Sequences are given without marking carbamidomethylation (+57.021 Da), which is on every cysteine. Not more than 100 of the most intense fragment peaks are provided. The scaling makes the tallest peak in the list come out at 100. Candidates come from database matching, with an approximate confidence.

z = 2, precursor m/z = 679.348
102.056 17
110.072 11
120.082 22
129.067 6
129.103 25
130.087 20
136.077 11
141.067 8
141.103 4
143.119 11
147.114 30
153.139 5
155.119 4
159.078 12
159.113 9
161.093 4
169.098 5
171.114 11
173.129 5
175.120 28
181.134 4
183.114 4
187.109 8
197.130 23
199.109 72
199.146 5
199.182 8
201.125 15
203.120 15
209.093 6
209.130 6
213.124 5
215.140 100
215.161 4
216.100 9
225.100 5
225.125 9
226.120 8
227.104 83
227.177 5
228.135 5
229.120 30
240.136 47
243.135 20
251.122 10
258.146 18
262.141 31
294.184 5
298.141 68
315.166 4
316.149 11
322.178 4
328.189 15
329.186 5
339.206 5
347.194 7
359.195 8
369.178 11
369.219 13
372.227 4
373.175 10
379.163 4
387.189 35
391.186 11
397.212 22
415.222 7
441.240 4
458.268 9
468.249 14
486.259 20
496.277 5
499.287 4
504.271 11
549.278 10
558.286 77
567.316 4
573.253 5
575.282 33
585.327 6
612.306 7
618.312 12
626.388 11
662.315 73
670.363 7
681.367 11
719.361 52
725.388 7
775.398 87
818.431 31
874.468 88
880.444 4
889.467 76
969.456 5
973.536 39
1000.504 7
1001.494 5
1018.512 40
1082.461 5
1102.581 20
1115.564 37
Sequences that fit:
1. ELPEAVTNLEDK [confident, 99%]
Modified residues: none; Chemical formula: C58H96N14O23; Matched intensity: 40%; Bonds covered: 10 of 11; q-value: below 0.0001; Protein match: Mitochondrial 54S ribosomal protein YmL8 (MRPL8, Q59RQ4); Protein positions: 59-70; Taxon: Candida albicans; Observed mass: 1356.681 Da; Stretches of unproven order: E1-L2
Labelled peaks: 215.140 = a2 | 558.286 = y10++ | 889.467 = y8 | 298.141 = PEA internal | 719.361 = y6 | 1018.512 = y9 | 1115.564 = y10 | 262.141 = y2 | 818.431 = y7 | 147.114 = y1 | 129.103 = y1-H2O | 397.212 = PEAV internal | 486.259 = y4-H2O | 130.087 = y1-NH3 | 243.135 = b2 | 102.056 = a1 | 618.312 = y5 | 504.271 = y4 | 391.186 = y3 | 549.278 = y10-H2O++ | 373.175 = y3-H2O | 225.125 = b2-H2O | 612.306 = PEAVTN internal | 1000.504 = y9-H2O | 329.186 = TNL internal | 1001.494 = y9-NH3 | 315.166 = VTN internal | 322.178 = b3-H2O

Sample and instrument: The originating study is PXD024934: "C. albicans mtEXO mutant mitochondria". In terms of species, the sample is from Candida albicans. Conditions of this sample: material: isolated mitochondria; extract: FASP trypsin digest. Protein cleavage by trypsin. Acquisition details: instrument LTQ Orbitrap Elite, fragmentation HCD.